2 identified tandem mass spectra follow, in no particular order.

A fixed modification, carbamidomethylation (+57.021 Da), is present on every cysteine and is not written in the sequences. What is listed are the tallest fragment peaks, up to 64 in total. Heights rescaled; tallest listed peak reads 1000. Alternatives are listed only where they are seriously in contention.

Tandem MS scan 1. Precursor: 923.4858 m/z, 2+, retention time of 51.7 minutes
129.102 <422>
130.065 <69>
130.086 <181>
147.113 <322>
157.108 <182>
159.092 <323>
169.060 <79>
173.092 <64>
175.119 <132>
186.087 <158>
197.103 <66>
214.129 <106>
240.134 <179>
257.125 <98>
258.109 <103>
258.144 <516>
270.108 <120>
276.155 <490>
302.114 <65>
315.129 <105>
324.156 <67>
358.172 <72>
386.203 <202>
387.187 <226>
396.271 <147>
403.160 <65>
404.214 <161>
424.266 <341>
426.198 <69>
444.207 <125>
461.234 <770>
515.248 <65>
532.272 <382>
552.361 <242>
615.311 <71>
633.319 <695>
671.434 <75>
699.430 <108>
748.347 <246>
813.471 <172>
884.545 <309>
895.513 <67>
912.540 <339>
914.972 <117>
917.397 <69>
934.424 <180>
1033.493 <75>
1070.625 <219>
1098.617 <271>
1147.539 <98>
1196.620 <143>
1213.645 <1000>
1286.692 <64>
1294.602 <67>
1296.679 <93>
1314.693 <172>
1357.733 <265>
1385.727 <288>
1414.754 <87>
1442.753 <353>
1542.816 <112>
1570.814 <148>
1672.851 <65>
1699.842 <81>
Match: RGPIKFNVWDTAGQEK, probability 99%
Molecular formula: C83H128N24O24
Error: +2.0 ppm
Backbone bonds with an ion: 13 of 15
What each peak is:
ion	m/z
y1-H2O	129.102
y1-NH3	130.086
y1	147.113
Imm-W	159.092
int. TA	173.092
int. GQ	186.087
b2-NH3	197.103
b2	214.129
int. AGQ	257.125
int. QE	258.109
y2-H2O	258.144
y2	276.155
int. WD	302.114
int. GQE	315.129
int. TAGQ	358.172
y3-H2O	386.203
y3-NH3	387.187
a4	396.271
int. WDT	403.160
y3	404.214
b4	424.266
y4-NH3	444.207
y4	461.234
y5-NH3	515.248
y5	532.272
b5	552.361
y6-H2O	615.311
y6	633.319
a6	671.434
b6	699.430
y7	748.347
b7	813.471
a8	884.545
b8-NH3	895.513
b8	912.540
precursor-NH3^2	914.972
y8-NH3	917.397
y8	934.424
y9	1033.493
a9	1070.625
b9	1098.617
y10	1147.539
b10-NH3	1196.620
b10	1213.645
a11	1286.692
y11	1294.602
b11-H2O	1296.679
b11	1314.693
a12	1357.733
b12	1385.727
a13	1414.754
b13	1442.753
a14	1542.816
b14	1570.814
b15	1699.842

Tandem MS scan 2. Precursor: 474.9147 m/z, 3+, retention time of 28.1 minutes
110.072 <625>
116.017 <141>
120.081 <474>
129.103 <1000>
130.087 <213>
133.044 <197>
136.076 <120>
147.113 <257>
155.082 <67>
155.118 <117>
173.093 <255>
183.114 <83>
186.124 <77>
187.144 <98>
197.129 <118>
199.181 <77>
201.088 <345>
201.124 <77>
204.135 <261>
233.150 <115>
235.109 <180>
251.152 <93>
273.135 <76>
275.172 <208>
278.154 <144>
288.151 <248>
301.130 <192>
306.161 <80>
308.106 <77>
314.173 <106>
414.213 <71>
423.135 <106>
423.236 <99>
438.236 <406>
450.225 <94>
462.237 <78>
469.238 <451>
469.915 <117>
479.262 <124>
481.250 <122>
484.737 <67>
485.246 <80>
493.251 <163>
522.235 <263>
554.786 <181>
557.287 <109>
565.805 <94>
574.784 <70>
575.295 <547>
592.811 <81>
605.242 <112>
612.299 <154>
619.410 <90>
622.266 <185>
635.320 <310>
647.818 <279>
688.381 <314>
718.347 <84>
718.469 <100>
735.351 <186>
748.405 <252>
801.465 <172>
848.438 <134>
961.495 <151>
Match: KADFCIIHYAGK, probability 99%
Molecular formula: C65H99N17O17S
Error: +6.8 ppm
Backbone bonds with an ion: 11 of 11
What each peak is:
ion	m/z
Imm-H	110.072
Imm-F	120.081
y1-H2O	129.103
y1-NH3	130.087
Imm-C(cam)	133.044
Imm-Y	136.076
y1	147.113
b2-NH3	183.114
y2-H2O	186.124
y2	204.135
int. YA	235.109
int. IH	251.152
int. HY-CO	273.135
y3	275.172
y5^2	288.151
int. HY	301.130
int. FC	308.106
int. IHY	414.213
int. DFC	423.135
y4	438.236
b4	462.237
precursor-NH3^3	469.238
y8^2	481.250
b8-NH3^2	484.737
b8^2	493.251
y9^2	554.786
b9^2	574.784
y5	575.295
b5-NH3	605.242
y10^2	612.299
b5	622.266
y11^2	647.818
y6	688.381
b6	735.351
y7	801.465
b7	848.438
y8	961.495

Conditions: Source organism: Homo sapiens. Fragmentation used: HCD.